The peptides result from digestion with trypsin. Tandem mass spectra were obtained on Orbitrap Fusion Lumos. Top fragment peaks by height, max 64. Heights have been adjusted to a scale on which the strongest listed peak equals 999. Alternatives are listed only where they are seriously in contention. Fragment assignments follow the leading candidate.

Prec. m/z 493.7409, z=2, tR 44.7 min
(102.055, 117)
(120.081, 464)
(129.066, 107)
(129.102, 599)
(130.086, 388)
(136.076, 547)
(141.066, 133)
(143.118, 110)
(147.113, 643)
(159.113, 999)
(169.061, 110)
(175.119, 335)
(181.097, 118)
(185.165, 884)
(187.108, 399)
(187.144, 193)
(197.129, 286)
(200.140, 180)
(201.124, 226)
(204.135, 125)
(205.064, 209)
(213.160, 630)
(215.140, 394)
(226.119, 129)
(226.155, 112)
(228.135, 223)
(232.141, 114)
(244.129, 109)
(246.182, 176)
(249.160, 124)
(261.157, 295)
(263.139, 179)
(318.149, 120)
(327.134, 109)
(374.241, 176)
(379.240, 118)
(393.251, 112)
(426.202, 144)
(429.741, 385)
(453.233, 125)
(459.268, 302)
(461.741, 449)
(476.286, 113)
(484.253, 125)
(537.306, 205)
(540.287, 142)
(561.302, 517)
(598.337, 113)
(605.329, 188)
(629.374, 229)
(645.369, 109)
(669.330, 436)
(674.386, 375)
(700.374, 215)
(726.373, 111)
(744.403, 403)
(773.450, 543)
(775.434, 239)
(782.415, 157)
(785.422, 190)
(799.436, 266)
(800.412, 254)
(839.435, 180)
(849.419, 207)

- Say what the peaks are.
  y1 147.113, y2 246.182, y3 393.251, y4 540.287, y5 669.330, y6 782.415, y7 839.435, b2 205.064, b3 318.149, y1-H2O 129.102, y1-NH3 130.086, y4-CH4SO 476.286, y5-CH4SO 605.329, y7-CH4SO 775.434, b2-CH4SO 141.066, parent-CH4SO++ 461.741, immonium E 102.055, immonium F 120.081

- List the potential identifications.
  M[+15.9949]GLEM[+15.9949]FVK
Certainty: 99%

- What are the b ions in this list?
  b2 and b3.

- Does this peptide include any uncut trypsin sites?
  No site was missed.